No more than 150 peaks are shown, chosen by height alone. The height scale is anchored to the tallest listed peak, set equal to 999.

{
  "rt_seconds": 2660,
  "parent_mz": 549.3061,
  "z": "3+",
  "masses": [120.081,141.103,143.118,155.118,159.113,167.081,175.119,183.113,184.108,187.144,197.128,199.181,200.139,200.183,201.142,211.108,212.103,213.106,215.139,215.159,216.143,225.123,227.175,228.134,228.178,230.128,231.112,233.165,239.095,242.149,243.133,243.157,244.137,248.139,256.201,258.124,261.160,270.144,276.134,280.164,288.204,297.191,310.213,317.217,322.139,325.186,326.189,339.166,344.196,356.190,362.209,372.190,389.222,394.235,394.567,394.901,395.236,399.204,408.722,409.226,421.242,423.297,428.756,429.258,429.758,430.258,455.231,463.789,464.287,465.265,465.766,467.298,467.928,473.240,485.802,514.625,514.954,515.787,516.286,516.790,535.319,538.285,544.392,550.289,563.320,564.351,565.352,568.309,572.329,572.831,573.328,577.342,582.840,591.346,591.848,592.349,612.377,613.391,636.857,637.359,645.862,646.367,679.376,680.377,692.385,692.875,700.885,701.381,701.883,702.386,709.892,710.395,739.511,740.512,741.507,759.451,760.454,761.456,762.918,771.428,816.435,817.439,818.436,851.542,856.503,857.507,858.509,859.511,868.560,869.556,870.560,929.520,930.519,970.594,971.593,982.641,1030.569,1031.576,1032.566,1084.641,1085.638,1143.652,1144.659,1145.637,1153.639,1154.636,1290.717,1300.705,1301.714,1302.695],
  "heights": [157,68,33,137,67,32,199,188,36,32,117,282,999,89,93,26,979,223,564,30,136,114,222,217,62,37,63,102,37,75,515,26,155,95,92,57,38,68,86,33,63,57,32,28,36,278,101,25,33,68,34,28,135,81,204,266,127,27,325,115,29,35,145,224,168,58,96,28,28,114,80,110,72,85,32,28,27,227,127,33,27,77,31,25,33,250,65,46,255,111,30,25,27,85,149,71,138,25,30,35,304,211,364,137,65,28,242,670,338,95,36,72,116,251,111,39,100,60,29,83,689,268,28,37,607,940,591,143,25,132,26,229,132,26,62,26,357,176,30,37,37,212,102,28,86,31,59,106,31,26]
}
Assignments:
mz,ion
175.119,y1+
288.204,y2+
564.351,y4+
679.376,y5+
816.435,y6+
408.722,y6++
929.520,y7+
465.265,y7++
1030.569,y8+
515.787,y8++
1143.652,y9+
572.329,y9++
1290.717,y10+
645.862,y10++
709.892,y11++
228.134,b2+
356.190,b3+
563.320,y9-H2O++
636.857,y10-H2O++
700.885,y11-H2O++
701.381,y11-NH3++
211.108,b2-NH3+
339.166,b3-NH3+
200.139,a2+
344.196,int. FLT-H2O
362.209,int. FLT
120.081,imm. F
201.142,a2+ isotope
409.226,y6++ isotope
465.766,y7++ isotope
516.286,y8++ isotope
516.790,y8++ 2nd isotope
565.352,y4+ isotope
572.831,y9++ isotope
573.328,y9++ 2nd isotope
637.359,y10-H2O++ isotope
646.367,y10++ isotope
680.377,y5+ isotope
701.883,y11-NH3++ isotope
702.386,y11-NH3++ 2nd isotope
817.439,y6+ isotope
818.436,y6+ 2nd isotope
930.519,y7+ isotope
1031.576,y8+ isotope
1144.659,y9+ isotope
Peptide: NLQFLTLHDYLLR, 0.99
Molecular formula: C77H120N20O20
Calculated monoisotopic mass: 1644.8988 Da
Error: -1.4 ppm
Intensity explained: 41%
Cleavages seen: 10 of 12
Protein match: RNA helicase aquarius (AQR, O60306)
Residues: 456-468
Observed mass: 1644.896 Da

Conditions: In terms of species, the sample is from Homo sapiens. The sample: run type: fraction series; strain: Hep3B; material: cells; health: hepatocellular carcinoma; method: Q Exactive, data-dependent LC-MS/MS; fraction: fraction 19. Peptide fragmentation: HCD.